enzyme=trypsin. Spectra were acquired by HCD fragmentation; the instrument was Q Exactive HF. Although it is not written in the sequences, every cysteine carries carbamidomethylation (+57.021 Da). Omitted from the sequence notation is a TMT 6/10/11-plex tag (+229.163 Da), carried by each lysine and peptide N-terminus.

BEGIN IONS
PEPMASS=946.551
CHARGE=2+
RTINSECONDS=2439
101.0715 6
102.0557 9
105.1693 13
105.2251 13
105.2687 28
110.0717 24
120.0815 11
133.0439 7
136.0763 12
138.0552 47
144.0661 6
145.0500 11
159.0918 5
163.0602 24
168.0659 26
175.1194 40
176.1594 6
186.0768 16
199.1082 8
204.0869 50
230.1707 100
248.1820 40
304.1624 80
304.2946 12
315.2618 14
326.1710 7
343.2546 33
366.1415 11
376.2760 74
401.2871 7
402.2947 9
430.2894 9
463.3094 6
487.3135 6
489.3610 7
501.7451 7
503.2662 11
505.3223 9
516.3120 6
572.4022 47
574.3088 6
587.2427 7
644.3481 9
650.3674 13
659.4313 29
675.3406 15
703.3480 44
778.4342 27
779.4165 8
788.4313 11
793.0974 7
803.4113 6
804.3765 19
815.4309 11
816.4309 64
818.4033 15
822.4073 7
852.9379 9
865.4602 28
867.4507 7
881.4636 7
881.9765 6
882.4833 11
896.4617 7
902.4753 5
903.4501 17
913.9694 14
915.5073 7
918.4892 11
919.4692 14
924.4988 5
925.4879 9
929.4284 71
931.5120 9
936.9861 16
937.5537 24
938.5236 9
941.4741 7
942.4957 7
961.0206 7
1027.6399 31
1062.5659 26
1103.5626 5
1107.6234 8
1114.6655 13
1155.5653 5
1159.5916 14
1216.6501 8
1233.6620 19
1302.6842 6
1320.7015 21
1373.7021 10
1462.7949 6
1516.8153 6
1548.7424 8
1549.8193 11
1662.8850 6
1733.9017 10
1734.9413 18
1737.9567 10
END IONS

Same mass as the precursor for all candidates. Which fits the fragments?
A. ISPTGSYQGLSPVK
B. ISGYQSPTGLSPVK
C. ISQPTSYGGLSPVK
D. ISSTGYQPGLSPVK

Select B (ISGYQSPTGLSPVK).

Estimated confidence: confident
Assignments: y1 (376.2760); y3 (572.4022); y4 (659.4313); y8 (1027.6399); y9 (1114.6655); y12 (1462.7949); y13 (1549.8193); b1 (343.2546); b2 (430.2894); b3 (487.3135); b4 (650.3674); b5 (778.4342); b6 (865.4602); b10 (1233.6620); b11 (1320.7015); b13 (1516.8153); y8-H2O²⁺ (505.3223); b9-NH3 (1103.5626); b10-NH3 (1216.6501); b11-H2O (1302.6842); a1 (315.2618); a2 (402.2947); precursor-H2O²⁺ (937.5537); imm. Q (101.0715); imm. Y (136.0763); whole tag (230.1707)